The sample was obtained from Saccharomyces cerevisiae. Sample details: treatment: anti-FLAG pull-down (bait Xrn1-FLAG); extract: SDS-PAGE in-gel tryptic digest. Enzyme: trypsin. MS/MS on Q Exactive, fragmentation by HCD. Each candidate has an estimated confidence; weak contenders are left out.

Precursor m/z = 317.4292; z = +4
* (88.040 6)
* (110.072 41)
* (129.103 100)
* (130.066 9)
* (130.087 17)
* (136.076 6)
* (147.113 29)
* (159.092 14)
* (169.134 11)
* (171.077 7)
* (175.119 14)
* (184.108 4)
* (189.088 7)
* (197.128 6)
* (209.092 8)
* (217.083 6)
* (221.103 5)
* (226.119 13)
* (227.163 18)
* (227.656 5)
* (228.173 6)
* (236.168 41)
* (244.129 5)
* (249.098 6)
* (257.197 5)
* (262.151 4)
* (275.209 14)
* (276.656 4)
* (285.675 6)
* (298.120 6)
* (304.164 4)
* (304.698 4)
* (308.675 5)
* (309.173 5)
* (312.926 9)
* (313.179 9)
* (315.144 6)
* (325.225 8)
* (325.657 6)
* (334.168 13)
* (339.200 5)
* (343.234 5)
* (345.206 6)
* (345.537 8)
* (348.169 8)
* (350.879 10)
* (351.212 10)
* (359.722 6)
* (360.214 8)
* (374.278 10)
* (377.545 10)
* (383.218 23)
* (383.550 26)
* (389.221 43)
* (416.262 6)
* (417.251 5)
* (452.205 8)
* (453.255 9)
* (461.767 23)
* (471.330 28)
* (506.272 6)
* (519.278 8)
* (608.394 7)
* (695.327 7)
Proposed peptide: TDKWQHPVKK
Assignment confidence: almost certain
Molecular formula: C58H91N17O15; Calculated mass: 1265.6881 Da; Precursor mass error: -0.3 ppm; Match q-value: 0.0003; Source protein: RNA polymerase II-associated protein 1 (PAF1, P38351); Position in protein: 168-177; Taxon: Saccharomyces cerevisiae; Precursor neutral mass: 1265.688 Da; Residues whose order the peaks leave open: W4-Q5
Fragment annotation:
* (88.040 6) D immonium
* (110.072 41) H immonium
* (129.103 100) y1-H2O
* (130.066 9) ?
* (130.087 17) y1-NH3
* (136.076 6) ?
* (147.113 29) y1
* (159.092 14) W immonium
* (169.134 11) int PV-CO
* (171.077 7) ?
* (175.119 14) ?
* (184.108 4) ?
* (189.088 7) a2
* (197.128 6) int PV
* (209.092 8) ?
* (217.083 6) b2
* (221.103 5) ?
* (226.119 13) ?
* (227.163 18) ?
* (227.656 5) y4-NH3^2+
* (228.173 6) int VK
* (236.168 41) y4^2+
* (244.129 5) int DK
* (249.098 6) ?
* (257.197 5) y2-H2O
* (262.151 4) ?
* (275.209 14) y2
* (276.656 4) ?
* (285.675 6) ?
* (298.120 6) ?
* (304.164 4) ?
* (304.698 4) y5^2+
* (308.675 5) ?
* (309.173 5) ?
* (312.926 9) precursor-H2O^4+
* (313.179 9) precursor-H2O^4+ iso1
* (315.144 6) int WQ
* (325.225 8) int PVK
* (325.657 6) ?
* (334.168 13) ?
* (339.200 5) ?
* (343.234 5) ?
* (345.206 6) ?
* (345.537 8) ?
* (348.169 8) ?
* (350.879 10) y8^3+
* (351.212 10) y8^3+ iso1
* (359.722 6) ?
* (360.214 8) y6-NH3^2+
* (374.278 10) y3
* (377.545 10) ?
* (383.218 23) ?
* (383.550 26) ?
* (389.221 43) y9^3+
* (416.262 6) ?
* (417.251 5) ?
* (452.205 8) int WQH
* (453.255 9) y7-NH3^2+
* (461.767 23) y7^2+
* (471.330 28) y4
* (506.272 6) ?
* (519.278 8) ?
* (608.394 7) y5
* (695.327 7) ?